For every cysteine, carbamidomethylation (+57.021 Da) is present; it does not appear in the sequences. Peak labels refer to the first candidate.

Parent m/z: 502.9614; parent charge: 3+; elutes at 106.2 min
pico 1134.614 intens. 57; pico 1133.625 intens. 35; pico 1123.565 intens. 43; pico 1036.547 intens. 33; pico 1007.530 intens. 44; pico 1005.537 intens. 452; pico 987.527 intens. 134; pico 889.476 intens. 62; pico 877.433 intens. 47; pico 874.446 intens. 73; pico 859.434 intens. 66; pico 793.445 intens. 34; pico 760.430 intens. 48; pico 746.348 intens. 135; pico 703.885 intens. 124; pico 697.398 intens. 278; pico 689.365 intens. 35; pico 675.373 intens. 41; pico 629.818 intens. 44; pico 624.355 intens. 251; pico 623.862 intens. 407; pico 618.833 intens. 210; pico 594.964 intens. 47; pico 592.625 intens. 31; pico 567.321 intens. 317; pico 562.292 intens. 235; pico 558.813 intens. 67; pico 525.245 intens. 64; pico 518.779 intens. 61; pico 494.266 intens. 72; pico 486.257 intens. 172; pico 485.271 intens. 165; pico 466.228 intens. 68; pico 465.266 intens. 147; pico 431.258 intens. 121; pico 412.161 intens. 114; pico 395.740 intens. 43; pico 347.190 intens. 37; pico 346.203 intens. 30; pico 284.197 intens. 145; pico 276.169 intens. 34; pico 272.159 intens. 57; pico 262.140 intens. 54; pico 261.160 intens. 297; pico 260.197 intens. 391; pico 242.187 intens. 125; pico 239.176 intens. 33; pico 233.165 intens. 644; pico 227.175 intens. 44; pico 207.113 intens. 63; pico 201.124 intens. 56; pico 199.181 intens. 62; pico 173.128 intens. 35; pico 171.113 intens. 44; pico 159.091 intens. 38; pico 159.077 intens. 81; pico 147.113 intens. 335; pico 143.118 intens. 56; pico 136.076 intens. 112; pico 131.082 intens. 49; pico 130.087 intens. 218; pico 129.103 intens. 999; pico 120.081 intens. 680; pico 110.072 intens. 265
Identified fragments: y(1) (147.113), y(2) (260.197), y(8) (1005.537), y(9) (1133.625), y(9)^2 (567.321), y(10)^2 (623.862), y(11)^2 (697.398), y(11)^3 (465.266), b(2) (261.160), y(1)-H2O (129.103), y(1)-NH3 (130.087), y(2)-H2O (242.187), y(8)-H2O (987.527), y(8)-H2O^2 (494.266), a(2) (233.165), internal-PDRTFE (746.348), immonium F (120.081)
Peptide call: IFIKPDRTFELK
Est. probability: 99%
Modifications: none | Monoisotopic mass: 1505.8606 Da | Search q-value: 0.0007 | From protein: Large ribosomal subunit protein uL11m (Mrpl11, Q9CQF0) | Precursor neutral mass: 1505.862 Da | Order taken from the database: P5-E10

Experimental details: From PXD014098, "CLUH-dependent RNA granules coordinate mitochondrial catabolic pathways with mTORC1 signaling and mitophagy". Sample species: Mus musculus. Sample details: material: primary hepatocytes; genotype: liver-specific Cluh knockout. For digestion, trypsin was used. Instrument: Q Exactive; fragmentation: HCD.